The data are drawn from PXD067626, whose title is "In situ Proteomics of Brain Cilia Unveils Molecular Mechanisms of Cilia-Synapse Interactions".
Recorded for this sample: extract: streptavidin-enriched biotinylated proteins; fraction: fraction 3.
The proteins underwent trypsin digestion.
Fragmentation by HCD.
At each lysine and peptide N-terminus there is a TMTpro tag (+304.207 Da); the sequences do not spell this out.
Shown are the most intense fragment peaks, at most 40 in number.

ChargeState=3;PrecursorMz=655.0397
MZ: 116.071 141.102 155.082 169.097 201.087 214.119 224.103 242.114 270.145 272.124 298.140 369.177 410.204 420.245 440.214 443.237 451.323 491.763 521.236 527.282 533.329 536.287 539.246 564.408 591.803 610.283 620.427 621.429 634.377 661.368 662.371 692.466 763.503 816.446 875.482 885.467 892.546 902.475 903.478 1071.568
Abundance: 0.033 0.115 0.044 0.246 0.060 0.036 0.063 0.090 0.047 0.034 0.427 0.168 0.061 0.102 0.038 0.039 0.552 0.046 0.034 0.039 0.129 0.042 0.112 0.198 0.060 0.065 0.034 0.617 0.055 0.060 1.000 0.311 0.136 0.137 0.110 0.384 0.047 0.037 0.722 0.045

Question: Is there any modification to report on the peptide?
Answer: None to report.

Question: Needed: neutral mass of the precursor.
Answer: The expression (m/z − 1.00728) × 3 evaluates to 1962.097 Da.

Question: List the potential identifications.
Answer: DIEPGSPAEAAGLK 0.99

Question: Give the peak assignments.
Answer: y1 451.323, y2 564.408, y3 621.429, y4 692.466, y5 763.503, y6 892.546, b1 420.245, b2 533.329, b3 662.371, b5 816.446, b6 903.478, b8 1071.568, b6-H2O 885.467, a3 634.377, a6 875.482, int PA-CO 141.102, int PG 155.082, int PA 169.097, int AE 201.087, int PGS-H2O 224.103, int PGS 242.114, int AEA 272.124, int PAE 298.140, int PAEA 369.177, int PGSPA 410.204, int PAEAA 440.214, int PGSPAE 539.246

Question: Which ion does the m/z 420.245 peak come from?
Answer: The ion b1 accounts for m/z 420.245: the first residue (D), charge 1+.

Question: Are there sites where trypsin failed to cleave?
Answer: No.

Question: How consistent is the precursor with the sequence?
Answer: The calculated m/z is 655.0379, so the error is +2.7 ppm.

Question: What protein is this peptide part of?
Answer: Na(+)/H(+) exchange regulatory cofactor NHE-RF3 (Pdzk1, Q9JIL4), residues 270 to 283.